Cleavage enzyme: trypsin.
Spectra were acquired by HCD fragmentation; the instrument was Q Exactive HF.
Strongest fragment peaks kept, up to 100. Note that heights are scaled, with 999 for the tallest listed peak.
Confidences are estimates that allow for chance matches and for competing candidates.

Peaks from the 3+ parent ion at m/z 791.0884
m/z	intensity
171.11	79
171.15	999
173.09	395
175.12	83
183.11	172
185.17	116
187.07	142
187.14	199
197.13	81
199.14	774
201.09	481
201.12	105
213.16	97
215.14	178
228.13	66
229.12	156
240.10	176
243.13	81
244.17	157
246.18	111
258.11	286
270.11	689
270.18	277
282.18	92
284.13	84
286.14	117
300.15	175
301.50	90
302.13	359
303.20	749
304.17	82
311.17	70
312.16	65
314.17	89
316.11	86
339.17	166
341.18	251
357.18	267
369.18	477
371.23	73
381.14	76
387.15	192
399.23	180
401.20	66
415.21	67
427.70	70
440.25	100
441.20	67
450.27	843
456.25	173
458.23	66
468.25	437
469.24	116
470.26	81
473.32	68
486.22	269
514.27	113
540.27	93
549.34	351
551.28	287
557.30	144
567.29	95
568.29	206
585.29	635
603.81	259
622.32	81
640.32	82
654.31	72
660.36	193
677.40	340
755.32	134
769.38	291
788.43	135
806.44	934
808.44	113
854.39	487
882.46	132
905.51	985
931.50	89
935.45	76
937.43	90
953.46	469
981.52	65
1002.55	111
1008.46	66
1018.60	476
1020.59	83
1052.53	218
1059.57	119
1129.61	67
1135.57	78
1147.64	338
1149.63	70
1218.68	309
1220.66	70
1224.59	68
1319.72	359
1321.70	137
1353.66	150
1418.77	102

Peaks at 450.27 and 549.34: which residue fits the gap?
Measured gap 99.07 versus residue mass 99.07: a match to valine (V).

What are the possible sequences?
VVAEGEPGDVVTAELVEQVFGVK
Estimated confidence: 99%
Alternative assignments: none found

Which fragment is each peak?
* 171.11 = int. VA
* 171.15 = a2
* 173.09 = int. TA
* 183.11 = int. VT-H2O
* 185.17 = int. LV-CO
* 187.07 = int. EG
* 199.14 = b2
* 201.09 = int. AE
* 201.12 = int. VT
* 213.16 = int. LV
* 215.14 = int. EL-CO
* 228.13 = int. QV
* 229.12 = int. VE
* 240.10 = int. EQ-H2O
* 243.13 = int. EL
* 246.18 = y2
* 258.11 = int. EQ
* 270.11 = int. PGD
* 270.18 = b3
* 284.13 = int. GEP
* 300.15 = int. VAE
* 302.13 = int. TAE
* 303.20 = y3
* 304.17 = int. VFG
* 314.17 = int. DVV
* 316.11 = int. EGE
* 339.17 = int. VEQ-H2O
* 357.18 = int. VEQ
* 369.18 = int. PGDV
* 371.23 = a4
* 399.23 = b4
* 401.20 = int. VTAE
* 450.27 = y4
* 456.25 = b5
* 468.25 = int. PGDVV
* 470.26 = int. LVEQ
* 549.34 = y5
* 557.30 = a6
* 585.29 = b6
* 660.36 = y12 2+
* 677.40 = y6
* 788.43 = y7-H2O
* 806.44 = y7
* 808.44 = y15-NH3 2+
* 854.39 = b9
* 905.51 = y8
* 935.45 = b10-H2O
* 953.46 = b10
* 1018.60 = y9
* 1052.53 = b11
* 1135.57 = b12-H2O
* 1147.64 = y10
* 1218.68 = y11
* 1319.72 = y12
* 1353.66 = b14

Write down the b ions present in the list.
b2, b3, b4, b5, b6, b9, b10, b11 and b14.

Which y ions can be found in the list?
y2, y3, y4, y5, y6, y7, y8, y9, y10, y11 and y12.

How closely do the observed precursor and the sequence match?
The theoretical value, m/z 791.0846, yields a relative error of +4.9 ppm.

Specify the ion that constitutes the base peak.
The peak at m/z 171.15 is the ion a2, which here means the first 2 residues (VV), charge 1+, minus CO.